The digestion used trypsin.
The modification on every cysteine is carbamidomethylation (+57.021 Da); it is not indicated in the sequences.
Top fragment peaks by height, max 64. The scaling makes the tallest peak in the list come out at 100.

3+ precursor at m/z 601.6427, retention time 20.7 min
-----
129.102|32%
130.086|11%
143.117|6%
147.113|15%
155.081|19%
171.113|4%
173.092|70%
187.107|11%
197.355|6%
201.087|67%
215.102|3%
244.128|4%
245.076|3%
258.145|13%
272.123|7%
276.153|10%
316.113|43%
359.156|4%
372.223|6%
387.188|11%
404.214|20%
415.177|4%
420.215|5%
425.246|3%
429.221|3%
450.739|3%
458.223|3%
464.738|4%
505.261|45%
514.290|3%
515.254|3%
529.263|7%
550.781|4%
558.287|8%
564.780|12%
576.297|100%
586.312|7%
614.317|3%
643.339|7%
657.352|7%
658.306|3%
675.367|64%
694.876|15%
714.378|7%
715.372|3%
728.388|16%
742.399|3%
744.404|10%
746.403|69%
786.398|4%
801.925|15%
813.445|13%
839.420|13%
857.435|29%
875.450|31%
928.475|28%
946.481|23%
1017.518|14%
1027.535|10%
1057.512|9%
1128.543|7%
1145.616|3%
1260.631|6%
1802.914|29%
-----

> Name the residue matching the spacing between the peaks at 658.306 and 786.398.
gap=128.092; residue=lysine (K); residue mass=128.095

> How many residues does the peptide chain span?
Its length is 18 residues.

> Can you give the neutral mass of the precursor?
Subtract 1.00728 from the m/z and multiply the result by 3: 1801.906 Da.

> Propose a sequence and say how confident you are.
AEDVKDKAAEAVATGAEK
Reliability: 99%

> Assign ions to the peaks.
576.297  y6
173.092  a2
746.403  y8
201.087  b2
675.367  y7
505.261  y5
316.113  b3
129.102  y1-H2O
875.450  y9
857.435  b8
1802.914  precursor
928.475  b9
946.481  y10
404.214  y4
728.388  y8-H2O
147.113  y1
694.876  y14++
801.925  y16++
1017.518  y11
839.420  b8-H2O
258.145  y2-H2O
564.780  b11++
387.188  y4-NH3
187.107  int(DV-CO)
130.086  y1-NH3
276.153  y2
744.404  y15++
1057.512  b10
558.287  y6-H2O
657.352  y7-H2O
529.263  b10++
1128.543  b11
272.123  int(AAE)
1260.631  y13
372.223  int(KDK)
143.117  int(AV-CO)
420.215  b8-H2O++
786.398  b7
244.128  y5-H2O++
359.156  int(TGAE)
171.113  int(AV)
464.738  b9++
415.177  b4
429.221  b8++
245.076  int(ED)
215.102  int(DV)
1145.616  y12
658.306  b6
614.317  b12++
458.223  int(DVKD)

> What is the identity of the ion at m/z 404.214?
m/z 404.214 is y4: the last 4 residues (GAEK), charge 1+.

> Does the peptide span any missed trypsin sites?
2; cleavage was missed after K5 and K7.

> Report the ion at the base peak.
The ion y6 gives the peak at m/z 576.297; it corresponds to the last 6 residues (ATGAEK), charge 1+.

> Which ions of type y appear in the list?
y1, y2, y4, y5, y6, y7, y8, y9, y10, y11, y12, y13, y14, y15 and y16.